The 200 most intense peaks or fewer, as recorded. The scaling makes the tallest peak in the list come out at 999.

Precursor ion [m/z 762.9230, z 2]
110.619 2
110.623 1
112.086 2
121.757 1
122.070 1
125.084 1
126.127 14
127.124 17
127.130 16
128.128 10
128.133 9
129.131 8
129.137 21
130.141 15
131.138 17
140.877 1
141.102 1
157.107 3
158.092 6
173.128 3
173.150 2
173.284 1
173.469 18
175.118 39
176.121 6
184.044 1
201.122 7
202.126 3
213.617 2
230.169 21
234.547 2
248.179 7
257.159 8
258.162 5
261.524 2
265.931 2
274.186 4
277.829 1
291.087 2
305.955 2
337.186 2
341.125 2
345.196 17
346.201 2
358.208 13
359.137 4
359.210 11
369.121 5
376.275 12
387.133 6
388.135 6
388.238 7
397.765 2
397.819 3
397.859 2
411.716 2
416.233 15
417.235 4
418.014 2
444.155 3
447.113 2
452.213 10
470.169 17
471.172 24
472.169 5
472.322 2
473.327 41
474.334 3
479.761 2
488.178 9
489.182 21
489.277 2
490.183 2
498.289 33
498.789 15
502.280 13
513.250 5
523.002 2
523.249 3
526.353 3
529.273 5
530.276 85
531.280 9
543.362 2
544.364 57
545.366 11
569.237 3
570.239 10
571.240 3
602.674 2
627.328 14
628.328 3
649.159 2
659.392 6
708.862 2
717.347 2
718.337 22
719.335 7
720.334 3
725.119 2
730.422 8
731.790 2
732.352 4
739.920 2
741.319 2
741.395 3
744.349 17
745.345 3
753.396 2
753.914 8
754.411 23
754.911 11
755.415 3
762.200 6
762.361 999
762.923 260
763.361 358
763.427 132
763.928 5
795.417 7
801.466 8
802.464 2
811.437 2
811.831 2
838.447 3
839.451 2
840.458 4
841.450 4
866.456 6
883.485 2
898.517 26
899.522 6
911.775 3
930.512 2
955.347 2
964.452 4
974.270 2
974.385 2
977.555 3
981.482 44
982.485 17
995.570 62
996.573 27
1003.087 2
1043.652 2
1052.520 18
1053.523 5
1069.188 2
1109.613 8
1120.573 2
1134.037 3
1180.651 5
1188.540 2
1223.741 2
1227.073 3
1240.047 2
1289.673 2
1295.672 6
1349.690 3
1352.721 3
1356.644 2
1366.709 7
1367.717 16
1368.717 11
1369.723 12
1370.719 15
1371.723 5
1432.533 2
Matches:
- [TMT6plex]-DANPPAADAPK[TMT6plex] [99%]
Modifications: a TMT 6/10/11-plex tag on the N-terminus and a TMT 6/10/11-plex tag on K11 | Monoisotopic mass: 1523.8350 Da | Error: -2.3 ppm | Protein: Elongation factor 1-alpha (CTHT_0042620, G0SAK6) | Taxon: Chaetomium thermophilum | Residues whose order the peaks leave open: none
Fragment ions: 376.275: y1; 473.327: y2; 544.364: y3; 659.392: y4; 730.422: y5; 801.466: y6; 898.517: y7; 995.570: y8; 498.289: y8 2+; 1109.613: y9; 1180.651: y10; 345.196: b1; 416.233: b2; 530.276: b3; 627.328: b4; 795.417: b6; 866.456: b7; 981.482: b8; 1052.520: b9; 526.353: y3-H2O; 977.555: y8-H2O; 513.250: b3-NH3; 964.452: b8-NH3; 388.238: a2; 502.280: a3; 753.914: prec-H2O 2+; 754.411: prec-NH3 2+; 762.923: prec 2+; 337.186: internal-PPAA; 452.213: internal-PPAAD; 523.249: internal-PPAADA; 230.169: tag ion; 126.127: reporter ion; 127.124: reporter ion; 127.130: reporter ion; 128.128: reporter ion; 128.133: reporter ion; 129.131: reporter ion; 129.137: reporter ion; 130.141: reporter ion; 131.138: reporter ion; 346.201: b1 M+1; 417.235: b2 M+1; 474.334: y2 M+1; 498.789: y8 2+ M+1; 531.280: b3 M+1; 545.366: y3 M+1; 628.328: b4 M+1; 754.911: prec-NH3 2+ M+1; 755.415: prec-NH3 2+ M+2; 763.427: prec 2+ M+1; 763.928: prec 2+ M+2; 802.464: y6 M+1; 899.522: y7 M+1; 982.485: b8 M+1; 996.573: y8 M+1; 1053.523: b9 M+1

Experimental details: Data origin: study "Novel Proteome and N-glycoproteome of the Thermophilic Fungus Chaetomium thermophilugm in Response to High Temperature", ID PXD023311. Sample source (organism): Thermochaetoides thermophila. Sample details: strain: CGMCC 3.17990; material: mycelium; medium: CCM medium; time: 3 days growth; temperature: 30, 50 and 55 °C mixed in one TMT set; fraction: 6. Digestion protease: trypsin. The mass spectrometer used was Q Exactive Plus, with HCD as the fragmentation method.